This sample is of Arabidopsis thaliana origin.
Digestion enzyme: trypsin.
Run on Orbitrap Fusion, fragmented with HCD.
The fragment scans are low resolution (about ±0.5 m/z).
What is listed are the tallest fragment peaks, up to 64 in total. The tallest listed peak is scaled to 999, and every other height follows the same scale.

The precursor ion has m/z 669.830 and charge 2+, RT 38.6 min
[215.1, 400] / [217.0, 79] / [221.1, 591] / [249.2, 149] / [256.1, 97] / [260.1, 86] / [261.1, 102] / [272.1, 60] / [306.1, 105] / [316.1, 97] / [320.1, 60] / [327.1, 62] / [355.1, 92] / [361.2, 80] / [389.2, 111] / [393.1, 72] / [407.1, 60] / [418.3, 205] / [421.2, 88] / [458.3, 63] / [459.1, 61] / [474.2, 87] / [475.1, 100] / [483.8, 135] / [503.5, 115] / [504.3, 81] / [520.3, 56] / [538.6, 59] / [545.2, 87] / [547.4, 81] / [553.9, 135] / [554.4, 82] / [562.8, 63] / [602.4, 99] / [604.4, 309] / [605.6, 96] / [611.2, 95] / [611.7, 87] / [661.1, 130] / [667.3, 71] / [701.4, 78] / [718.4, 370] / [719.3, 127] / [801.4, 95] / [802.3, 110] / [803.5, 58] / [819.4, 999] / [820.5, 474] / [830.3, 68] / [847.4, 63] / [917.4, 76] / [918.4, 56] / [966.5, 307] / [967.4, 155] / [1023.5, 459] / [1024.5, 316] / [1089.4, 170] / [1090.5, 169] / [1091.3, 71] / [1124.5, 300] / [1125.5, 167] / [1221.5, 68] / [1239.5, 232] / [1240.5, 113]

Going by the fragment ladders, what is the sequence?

The precursor ion (m/z 669.830, charge 2+) has a neutral mass of 1337.645 Da.

y series read C-terminus first; origin at water plus a proton (19.018):
y2 260.1: +241.1 = a gap, perhaps K/Q + L/I
y3 361.2: +101.1 = T
y4 418.3: +57.1 = G
y5 547.4: +129.1 = E
y6 604.4: +57.0 = G
y7 718.4: +114.0 = N
y8 819.4: +101.0 = T
y9 966.5: +147.1 = F
y10 1023.5: +57.0 = G
y11 1124.5: +101.0 = T
y12 1239.5: +115.0 = D
From the last y ion up to MH+: 99.2 = V

In the b series, reading runs from the N-terminus and begins at a proton (1.007):
b2 215.1: +214.1 = a gap, perhaps D + V, or L/I + T
b3 316.1: +101.0 = T
b5 520.3: +204.2 = a gap, perhaps C + T, or F + G, or G + M(+15.99)

Combined: VDTGFTNGEGT{241.1}. These steps give only the mass of each gap.

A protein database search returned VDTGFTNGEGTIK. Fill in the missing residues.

- IK: calculated 241.179, observed 241.1
Its calculated mass is 1337.646 Da, and the precursor gives 1337.645.

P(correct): 0.99
Marked peaks:
215.1  b2
260.1  y2
316.1  b3
355.1  b4-H2O
361.2  y3
418.3  y4
483.8  y9(2+)
520.3  b5
547.4  y5
553.9  y11-H2O(2+)
562.8  y11(2+)
604.4  y6
605.6  y6 13C
661.1  parent-H2O(2+)
701.4  y7-NH3
718.4  y7
719.3  y7 13C
801.4  y8-H2O
802.3  y8-NH3
803.5  y8-NH3 13C
819.4  y8
820.5  y8 13C
966.5  y9
967.4  y9 13C
1023.5  y10
1024.5  y10 13C
1124.5  y11
1125.5  y11 13C
1221.5  y12-H2O
1239.5  y12
1240.5  y12 13C